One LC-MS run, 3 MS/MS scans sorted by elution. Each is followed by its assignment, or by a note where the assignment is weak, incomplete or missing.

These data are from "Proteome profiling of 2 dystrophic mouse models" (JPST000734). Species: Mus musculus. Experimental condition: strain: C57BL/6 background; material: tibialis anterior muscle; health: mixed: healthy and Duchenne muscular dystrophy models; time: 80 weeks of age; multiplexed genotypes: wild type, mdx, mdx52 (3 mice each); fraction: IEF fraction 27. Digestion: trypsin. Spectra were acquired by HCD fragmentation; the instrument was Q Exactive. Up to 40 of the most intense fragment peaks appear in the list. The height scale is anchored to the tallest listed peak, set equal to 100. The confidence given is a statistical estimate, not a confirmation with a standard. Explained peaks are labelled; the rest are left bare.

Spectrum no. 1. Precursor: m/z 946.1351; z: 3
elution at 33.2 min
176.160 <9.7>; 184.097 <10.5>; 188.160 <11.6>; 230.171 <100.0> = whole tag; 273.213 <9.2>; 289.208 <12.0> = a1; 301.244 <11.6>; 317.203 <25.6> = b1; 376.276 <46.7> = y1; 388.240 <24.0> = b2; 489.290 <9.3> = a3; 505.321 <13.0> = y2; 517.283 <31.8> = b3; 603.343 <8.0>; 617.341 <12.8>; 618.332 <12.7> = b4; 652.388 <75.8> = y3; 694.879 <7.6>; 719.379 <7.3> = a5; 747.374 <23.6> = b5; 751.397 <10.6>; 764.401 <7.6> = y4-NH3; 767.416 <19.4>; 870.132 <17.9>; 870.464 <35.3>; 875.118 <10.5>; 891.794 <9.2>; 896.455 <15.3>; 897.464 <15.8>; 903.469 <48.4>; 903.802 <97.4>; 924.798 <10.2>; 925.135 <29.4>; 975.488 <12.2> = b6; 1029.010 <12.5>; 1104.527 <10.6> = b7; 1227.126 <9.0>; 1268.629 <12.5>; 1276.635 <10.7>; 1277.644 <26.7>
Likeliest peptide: (tmt)-SAETEK(succ)EM(ox)AN(deam)MK(tmt)EEFEK(tmt) via the M+1 peak [leaning]; or (tmt)-SAETEK(succ)EMANM(ox)K(tmt)EEFEK(tmt) via the M+2 peak [doubtful]

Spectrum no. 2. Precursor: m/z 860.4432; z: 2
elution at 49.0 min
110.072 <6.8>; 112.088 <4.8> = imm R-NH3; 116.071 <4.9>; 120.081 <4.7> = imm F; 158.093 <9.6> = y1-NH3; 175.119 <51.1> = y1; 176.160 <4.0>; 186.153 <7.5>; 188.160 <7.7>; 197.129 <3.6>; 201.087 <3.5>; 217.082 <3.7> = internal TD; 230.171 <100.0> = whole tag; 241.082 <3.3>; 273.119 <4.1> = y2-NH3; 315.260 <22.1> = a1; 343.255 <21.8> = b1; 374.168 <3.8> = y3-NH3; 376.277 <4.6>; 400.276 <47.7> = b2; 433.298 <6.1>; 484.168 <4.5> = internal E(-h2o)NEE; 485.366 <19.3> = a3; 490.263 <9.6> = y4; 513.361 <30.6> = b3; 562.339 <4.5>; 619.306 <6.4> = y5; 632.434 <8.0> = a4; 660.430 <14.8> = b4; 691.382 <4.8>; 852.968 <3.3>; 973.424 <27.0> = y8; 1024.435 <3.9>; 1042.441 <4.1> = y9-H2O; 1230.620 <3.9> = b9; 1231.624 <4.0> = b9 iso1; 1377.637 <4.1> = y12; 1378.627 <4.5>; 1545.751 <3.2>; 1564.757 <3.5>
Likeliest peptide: (tmt)-IGIFSE(-h2o)NEEVTDR [doubtful]; or (tmt)-IGIFSENE(-h2o)EVTDR [doubtful]; or (tmt)-IGIFS(-h2o)ENEEVTDR [doubtful]

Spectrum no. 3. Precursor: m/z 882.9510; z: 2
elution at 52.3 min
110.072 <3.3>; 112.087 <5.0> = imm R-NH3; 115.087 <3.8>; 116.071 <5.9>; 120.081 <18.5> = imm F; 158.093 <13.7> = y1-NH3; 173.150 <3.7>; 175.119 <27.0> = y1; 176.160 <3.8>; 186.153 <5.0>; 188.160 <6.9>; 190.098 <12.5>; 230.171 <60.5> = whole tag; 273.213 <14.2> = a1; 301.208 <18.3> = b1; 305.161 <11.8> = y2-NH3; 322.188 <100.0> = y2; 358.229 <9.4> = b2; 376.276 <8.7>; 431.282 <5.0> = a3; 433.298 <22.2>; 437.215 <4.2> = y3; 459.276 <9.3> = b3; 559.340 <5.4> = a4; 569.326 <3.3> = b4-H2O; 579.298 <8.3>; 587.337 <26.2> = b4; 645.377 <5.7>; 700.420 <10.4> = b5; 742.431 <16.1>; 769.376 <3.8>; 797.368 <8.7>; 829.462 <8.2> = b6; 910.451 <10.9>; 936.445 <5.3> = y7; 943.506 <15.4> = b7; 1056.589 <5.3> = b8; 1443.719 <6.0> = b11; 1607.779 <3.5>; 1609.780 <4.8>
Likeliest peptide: (tmt)-AGTQIENIE(me)EDFR [tentative]; or (tmt)-AGTQIENIEE(me)DFR [tentative]